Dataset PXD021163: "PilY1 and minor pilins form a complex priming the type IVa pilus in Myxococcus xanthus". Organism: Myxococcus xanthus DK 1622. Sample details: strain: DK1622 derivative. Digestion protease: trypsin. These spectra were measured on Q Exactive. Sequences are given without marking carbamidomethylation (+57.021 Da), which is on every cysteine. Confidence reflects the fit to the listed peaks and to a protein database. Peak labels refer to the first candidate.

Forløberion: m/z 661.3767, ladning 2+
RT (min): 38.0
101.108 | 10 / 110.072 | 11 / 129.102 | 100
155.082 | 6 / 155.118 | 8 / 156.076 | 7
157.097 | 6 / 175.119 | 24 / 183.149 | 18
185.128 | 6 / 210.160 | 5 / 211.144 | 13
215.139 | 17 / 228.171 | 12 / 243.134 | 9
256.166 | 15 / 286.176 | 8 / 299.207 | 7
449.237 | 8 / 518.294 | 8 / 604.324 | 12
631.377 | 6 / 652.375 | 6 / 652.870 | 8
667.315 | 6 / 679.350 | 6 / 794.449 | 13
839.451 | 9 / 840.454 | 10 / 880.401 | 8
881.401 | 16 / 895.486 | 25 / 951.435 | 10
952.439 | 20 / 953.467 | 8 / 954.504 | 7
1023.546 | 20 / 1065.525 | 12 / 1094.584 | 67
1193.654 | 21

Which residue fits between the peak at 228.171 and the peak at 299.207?
Spacing 71.036 -> alanine (A), residue mass 71.037.

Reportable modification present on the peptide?
Negative.

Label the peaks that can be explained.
{"y(1) +R": 175.119, "y(4) +TLE": 518.294, "y(5) +L": 631.377, "y(7) +TY": 895.486, "y(8) +Q": 1023.546, "y(9) +A": 1094.584, "y(10) +V": 1193.654, "b(2) +KV": 228.171, "b(3) +A": 299.207, "b(2)-H2O": 210.160, "b(2)-NH3": 211.144, "a(1)": 101.108, "precursor-H2O^2": 652.375, "precursor-NH3^2": 652.870, "internal-LT": 215.139, "internal-LE": 243.134}

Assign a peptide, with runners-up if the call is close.
1. KVAQTYLTLER - 0.99